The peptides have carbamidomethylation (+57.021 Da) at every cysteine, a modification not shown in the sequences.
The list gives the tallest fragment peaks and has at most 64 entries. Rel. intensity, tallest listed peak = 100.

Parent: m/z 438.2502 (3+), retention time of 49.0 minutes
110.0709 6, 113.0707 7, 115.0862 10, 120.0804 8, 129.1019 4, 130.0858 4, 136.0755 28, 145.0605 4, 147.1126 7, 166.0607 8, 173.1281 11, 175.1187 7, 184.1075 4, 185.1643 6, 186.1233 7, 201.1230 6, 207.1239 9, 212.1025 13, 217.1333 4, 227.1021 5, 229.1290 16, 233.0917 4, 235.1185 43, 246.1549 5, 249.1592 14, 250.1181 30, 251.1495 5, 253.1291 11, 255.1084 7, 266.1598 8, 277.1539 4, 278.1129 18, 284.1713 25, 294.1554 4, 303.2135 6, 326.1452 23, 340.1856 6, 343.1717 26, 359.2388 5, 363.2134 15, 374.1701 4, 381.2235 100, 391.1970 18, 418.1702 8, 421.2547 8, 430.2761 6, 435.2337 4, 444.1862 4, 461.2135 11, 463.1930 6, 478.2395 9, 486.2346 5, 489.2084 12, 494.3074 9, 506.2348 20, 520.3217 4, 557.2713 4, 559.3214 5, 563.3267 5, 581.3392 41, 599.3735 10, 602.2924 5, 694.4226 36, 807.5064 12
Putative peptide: ARN[Deamidated]YLLSLPHK
Probability: 60%
Other possibilities: AR[Deamidated]NYLLSLPHK (40%)
Localization is not certain.
From protein: Mitogen-activated protein kinase 1 (MAPK1, P28482); Protein's organism: Homo sapiens
Matched peaks (top candidate):
mz,ion
110.0709,imm(H)
129.1019,y1-H2O
130.0858,y1-NH3
136.0755,imm(Y)
147.1126,y1
173.1281,int LS-CO
201.1230,int LS
207.1239,int PH-CO
235.1185,int PH
249.1592,int YL-CO
266.1598,y2-H2O
277.1539,int YL
284.1713,y2
326.1452,b3-NH3
343.1717,b3
363.2134,y3-H2O
381.2235,y3
435.2337,int SLPH
478.2395,a4
489.2084,b4-NH3
494.3074,y4
506.2348,b4
563.3267,y5-H2O
581.3392,y5
602.2924,b5-NH3
694.4226,y6
807.5064,y7

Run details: The sample derives from Homo sapiens. Recorded for this sample: clinical group: histologically normal; time: adult; material: spinal cord; extract: basic reversed-phase peptide fractionation; method: basic reversed-phase fractionation, LTQ Orbitrap Elite; fraction: 19. The sample was digested using trypsin. MS/MS fragmentation: HCD.